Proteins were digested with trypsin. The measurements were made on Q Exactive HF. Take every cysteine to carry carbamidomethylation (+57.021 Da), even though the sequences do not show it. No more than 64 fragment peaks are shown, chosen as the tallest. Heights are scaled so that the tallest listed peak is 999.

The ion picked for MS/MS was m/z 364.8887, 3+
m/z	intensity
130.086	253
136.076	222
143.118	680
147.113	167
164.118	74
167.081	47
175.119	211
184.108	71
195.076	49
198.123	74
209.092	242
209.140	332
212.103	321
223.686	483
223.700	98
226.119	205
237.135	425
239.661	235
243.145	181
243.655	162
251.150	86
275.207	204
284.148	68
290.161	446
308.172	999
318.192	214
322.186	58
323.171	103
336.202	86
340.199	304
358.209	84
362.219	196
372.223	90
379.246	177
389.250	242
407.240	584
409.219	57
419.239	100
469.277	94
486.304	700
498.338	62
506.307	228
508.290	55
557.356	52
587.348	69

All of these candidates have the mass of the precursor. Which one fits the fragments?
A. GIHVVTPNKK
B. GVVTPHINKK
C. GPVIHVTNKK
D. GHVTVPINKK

Candidate A.

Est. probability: 99%
Peaks accounted for:
- y1-NH3, 130.086
- a2, 143.118
- y1, 147.113
- int. PN-CO, 184.108
- int. HV-CO, 209.140
- int. PN, 212.103
- int. HV, 237.135
- int. NK, 243.145
- y4(2+), 243.655
- int. IH, 251.150
- y2, 275.207
- b3-H2O, 290.161
- b3, 308.172
- int. HVV, 336.202
- int. PNK, 340.199
- y3-NH3, 372.223
- a4, 379.246
- y3, 389.250
- b4, 407.240
- y4-NH3, 469.277
- y4, 486.304
- b5, 506.307
- y5, 587.348